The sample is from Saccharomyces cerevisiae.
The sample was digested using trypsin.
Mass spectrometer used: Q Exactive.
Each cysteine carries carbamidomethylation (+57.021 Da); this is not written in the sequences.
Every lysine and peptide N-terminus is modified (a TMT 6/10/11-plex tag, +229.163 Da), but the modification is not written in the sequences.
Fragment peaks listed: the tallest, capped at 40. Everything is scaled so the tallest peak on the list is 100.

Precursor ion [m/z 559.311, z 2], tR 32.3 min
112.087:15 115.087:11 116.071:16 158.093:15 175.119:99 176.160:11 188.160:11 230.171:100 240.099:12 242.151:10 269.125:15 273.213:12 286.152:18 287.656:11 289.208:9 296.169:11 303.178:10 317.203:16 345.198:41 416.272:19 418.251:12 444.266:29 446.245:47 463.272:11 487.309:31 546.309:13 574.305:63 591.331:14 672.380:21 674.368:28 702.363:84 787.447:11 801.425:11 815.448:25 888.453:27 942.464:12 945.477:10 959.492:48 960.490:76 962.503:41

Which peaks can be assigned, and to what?
175.119 y(1), 303.178 y(2), 672.380 y(5), 801.425 y(6), 317.203 b(1), 446.245 b(2), 574.305 b(3), 702.363 b(4), 815.448 b(5), 158.093 y(1)-NH3, 286.152 y(2)-NH3, 289.208 a(1), 418.251 a(2), 546.309 a(3), 674.368 a(4), 787.447 a(5), 242.151 internal QL, 112.087 R-NH3 immonium, 230.171 whole tag

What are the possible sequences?
SEQQLQR
Probability: 99%
Alternatives: none close

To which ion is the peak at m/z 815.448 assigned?
Ion: b(5). m/z: 815.448. Corresponds to the first 5 residues (SEQQL), charge 1+.

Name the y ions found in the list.
y1, y2, y5 and y6.

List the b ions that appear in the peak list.
b1, b2, b3, b4 and b5.

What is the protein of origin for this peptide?
cAMP-dependent protein kinase regulatory subunit (BCY1, P07278), residues 168 to 174.